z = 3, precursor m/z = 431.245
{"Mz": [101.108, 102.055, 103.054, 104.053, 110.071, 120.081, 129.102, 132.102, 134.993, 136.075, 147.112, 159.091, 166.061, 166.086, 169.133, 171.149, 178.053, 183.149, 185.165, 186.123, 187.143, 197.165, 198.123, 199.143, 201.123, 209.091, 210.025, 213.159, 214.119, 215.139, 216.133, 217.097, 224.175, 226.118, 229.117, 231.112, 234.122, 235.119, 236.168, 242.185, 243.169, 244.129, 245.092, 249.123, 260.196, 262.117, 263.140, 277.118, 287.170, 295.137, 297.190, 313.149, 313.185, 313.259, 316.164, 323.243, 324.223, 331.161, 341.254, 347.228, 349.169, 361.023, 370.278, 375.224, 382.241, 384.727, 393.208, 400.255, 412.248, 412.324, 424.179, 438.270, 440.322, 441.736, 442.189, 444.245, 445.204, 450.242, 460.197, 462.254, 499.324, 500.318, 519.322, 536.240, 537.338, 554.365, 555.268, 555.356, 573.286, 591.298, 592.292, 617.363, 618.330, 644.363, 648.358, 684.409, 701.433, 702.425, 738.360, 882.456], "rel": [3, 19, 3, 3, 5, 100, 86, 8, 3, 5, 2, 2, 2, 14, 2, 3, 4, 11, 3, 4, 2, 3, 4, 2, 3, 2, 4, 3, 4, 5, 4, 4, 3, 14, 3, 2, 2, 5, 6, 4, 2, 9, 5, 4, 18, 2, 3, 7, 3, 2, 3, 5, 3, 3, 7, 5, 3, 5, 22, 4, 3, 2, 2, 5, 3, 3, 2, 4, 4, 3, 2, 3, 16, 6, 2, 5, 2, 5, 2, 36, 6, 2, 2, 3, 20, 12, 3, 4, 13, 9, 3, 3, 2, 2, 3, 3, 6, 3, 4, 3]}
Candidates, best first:
* KLVVNFESDKL (prob. 99%)
Mods: none
Share of listed intensity explained: 54%
Protein match: Protein-glutamine gamma-glutamyltransferase 2 (TGM2, P21980)
Residues: 663-673
Measured neutral mass: 1290.713 Da
Termini: one end was not made by the enzyme
Residues whose order the peaks leave open: K1-L2
Fragment annotation: 132.102 y1; 260.196 y2; 375.224 y3; 462.254 y4; 591.298 y5; 738.360 y6; 242.185 b2; 341.254 b3; 440.322 b4; 554.365 b5; 701.433 b6; 243.169 y2-NH3; 444.245 y4-H2O; 573.286 y5-H2O; 224.175 b2-H2O; 323.243 b3-H2O; 537.338 b5-NH3; 684.409 b6-NH3; 101.108 a1; 313.259 a3; 171.149 int VV-CO; 185.165 int LV-CO; 186.123 int VN-CO; 199.143 int VV; 213.159 int LV; 214.119 int VN; 216.133 int DK-CO; 234.122 int NF-CO; 244.129 int DK; 249.123 int FE-CO; 262.117 int NF; 277.118 int FE; 313.149 int SDK-H2O; 313.185 int VVN; 331.161 int SDK; 102.055 imm(E); 120.081 imm(F)

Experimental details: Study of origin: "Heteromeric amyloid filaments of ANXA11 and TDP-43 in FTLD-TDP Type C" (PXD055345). The origin of the sample is Homo sapiens. Conditions of this sample: material: prefrontal cortex, sarkosyl-insoluble filament extract; clinical group: FTLD-TDP type C; extract: sarkosyl-insoluble, chymotrypsin digest; fraction: 4. enzyme=chymotrypsin. MS instrument: Q Exactive Plus | fragmentation: HCD.